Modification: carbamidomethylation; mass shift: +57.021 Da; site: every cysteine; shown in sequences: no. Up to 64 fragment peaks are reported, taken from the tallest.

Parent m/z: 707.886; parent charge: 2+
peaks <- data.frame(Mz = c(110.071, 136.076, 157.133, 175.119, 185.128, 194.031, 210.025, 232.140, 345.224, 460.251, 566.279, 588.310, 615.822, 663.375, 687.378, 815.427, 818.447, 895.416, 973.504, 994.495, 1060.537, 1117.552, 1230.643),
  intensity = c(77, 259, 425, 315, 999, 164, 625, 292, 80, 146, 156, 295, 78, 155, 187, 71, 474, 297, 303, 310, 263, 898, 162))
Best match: IALGSGTQVQDIGR, probability 50%; alternatively IAIGSGTQVQDIGR, probability 50%
The sequence fits with Ile and with Leu.
Precursor neutral mass: 1413.757 Da
Fragment ions (best match): 175.119: y1, 232.140: y2, 345.224: y3, 460.251: y4, 588.310: y5, 687.378: y6, 973.504: y9, 1060.537: y10, 1117.552: y11, 1230.643: y12, 615.822: y12²⁺, 185.128: b2, 157.133: a2

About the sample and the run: Sampled organism(s): Pseudomonas putida KT2440. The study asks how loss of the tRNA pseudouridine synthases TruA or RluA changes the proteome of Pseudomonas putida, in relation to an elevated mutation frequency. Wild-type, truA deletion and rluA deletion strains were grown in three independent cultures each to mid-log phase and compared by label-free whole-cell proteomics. The sample: strain: PaW85 (KT2440 isogenic); material: whole cells; genotype: wild type; medium: M9 glucose + casamino acids; time: mid-log phase. For digestion, trypsin was used. The spectra were recorded on LTQ Orbitrap XL.